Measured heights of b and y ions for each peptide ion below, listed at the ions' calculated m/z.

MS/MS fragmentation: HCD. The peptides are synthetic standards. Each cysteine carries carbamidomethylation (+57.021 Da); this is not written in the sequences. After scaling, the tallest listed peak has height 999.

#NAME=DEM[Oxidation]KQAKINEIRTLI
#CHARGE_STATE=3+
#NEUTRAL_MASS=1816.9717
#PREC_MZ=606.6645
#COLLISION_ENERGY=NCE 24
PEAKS
132.10 = 325 (y1), 245.08 = 387 (b2), 245.19 = 64 (y2)
392.11 = 365 (b3), 424.20 = 477 (b7++), 480.74 = 999 (b8++)
486.30 = 446 (y8++), 502.33 = 228 (y4), 520.21 = 120 (b4)
537.77 = 217 (b9++), 550.35 = 390 (y9++), 585.86 = 421 (y10++)
602.29 = 467 (b10++), 615.42 = 779 (y5), 648.27 = 135 (b5)
649.89 = 768 (y11++), 658.83 = 94 (b11++), 713.94 = 740 (y12++)
719.30 = 369 (b6), 736.88 = 96 (b12++), 744.46 = 557 (y6)
787.46 = 483 (y13++), 843.95 = 364 (b14++), 847.40 = 326 (b7)
858.50 = 995 (y7), 971.59 = 326 (y8)

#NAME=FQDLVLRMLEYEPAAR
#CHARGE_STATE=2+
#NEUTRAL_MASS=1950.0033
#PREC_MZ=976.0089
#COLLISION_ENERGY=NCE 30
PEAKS
175.12 = 327 (y1), 276.13 = 41 (b2), 391.16 = 69 (b3)
414.25 = 810 (y4), 603.31 = 65 (b5), 706.35 = 936 (y6)
780.93 = 999 (y13++), 835.39 = 79 (y7), 948.48 = 56 (y8)
1079.52 = 73 (y9), 1116.62 = 51 (b9), 1245.67 = 167 (b10)
1537.77 = 402 (b12)

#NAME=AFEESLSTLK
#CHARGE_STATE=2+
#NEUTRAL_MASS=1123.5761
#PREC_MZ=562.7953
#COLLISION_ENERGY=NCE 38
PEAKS
147.11 = 380 (y1), 219.11 = 999 (b2), 260.20 = 378 (y2)
281.18 = 5 (y5++), 324.70 = 7 (y6++), 348.16 = 92 (b3)
361.24 = 503 (y3), 448.28 = 910 (y4), 477.20 = 13 (b4)
527.28 = 20 (y9++), 561.36 = 270 (y5), 648.39 = 724 (y6)
777.44 = 713 (y7), 906.48 = 870 (y8), 1053.55 = 38 (y9)

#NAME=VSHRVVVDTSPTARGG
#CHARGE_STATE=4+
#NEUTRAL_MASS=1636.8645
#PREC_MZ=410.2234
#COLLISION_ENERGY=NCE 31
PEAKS
133.06 = 38 (y2), 187.11 = 135 (b2), 240.64 = 60 (b4++)
279.65 = 735 (y6++), 289.16 = 48 (y3), 290.17 = 245 (b5++)
324.17 = 27 (b3), 339.71 = 450 (b6++), 360.20 = 516 (y4)
389.24 = 238 (b7++), 446.75 = 687 (b8++), 461.25 = 972 (y5)
480.27 = 118 (b4), 497.28 = 284 (b9++), 540.79 = 31 (b10++)
558.30 = 999 (y6), 579.34 = 203 (b5), 678.40 = 211 (b6)
777.47 = 81 (b7), 892.50 = 218 (b8)